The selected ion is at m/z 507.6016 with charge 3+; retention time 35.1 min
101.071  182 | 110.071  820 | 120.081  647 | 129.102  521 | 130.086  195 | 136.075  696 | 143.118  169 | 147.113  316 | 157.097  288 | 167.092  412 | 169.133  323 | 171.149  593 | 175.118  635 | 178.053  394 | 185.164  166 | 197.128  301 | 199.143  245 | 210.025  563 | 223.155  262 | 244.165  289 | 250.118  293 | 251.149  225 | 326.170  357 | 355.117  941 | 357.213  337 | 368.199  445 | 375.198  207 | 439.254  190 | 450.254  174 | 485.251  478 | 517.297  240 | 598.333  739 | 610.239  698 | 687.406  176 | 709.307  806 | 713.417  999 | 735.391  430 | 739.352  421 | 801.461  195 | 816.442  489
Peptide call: H[Carbamidomethyl]C[Carbamidomethyl]PSAVVPVELQK
Probability correct: 0.50
Lower-ranked matches: [Carbamidomethyl]-HC[Carbamidomethyl]PSAVVPVELQK (0.40)
The peaks do not settle the modification site.
Protein: Constitutive coactivator of PPAR-gamma-like protein 1 (FAM120A, Q6A0A9)
Position in protein: 13-25
Species: Mus musculus
Observed mass: 1519.783 Da
Peak labels under the best match:
m/z 101.071: immonium Q
m/z 110.071: immonium H
m/z 129.102: y1-H2O
m/z 130.086: y1-NH3
m/z 147.113: y1
m/z 167.092: a1
m/z 326.170: internal PVE
m/z 355.117: b2
m/z 357.213: y6 2+
m/z 439.254: internal PVEL
m/z 517.297: y4
m/z 610.239: b5
m/z 709.307: b6
m/z 713.417: y6

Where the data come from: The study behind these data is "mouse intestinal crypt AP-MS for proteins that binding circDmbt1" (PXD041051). Taxon: Mus musculus. Recorded for this sample: material: intestinal crypt protein extract; treatment: circDmbt1 RNA probe pull-down; extract: biotin RNA probe pull-down eluate. Protein cleavage by trypsin. Fragmentation: HCD; instrument: Q Exactive.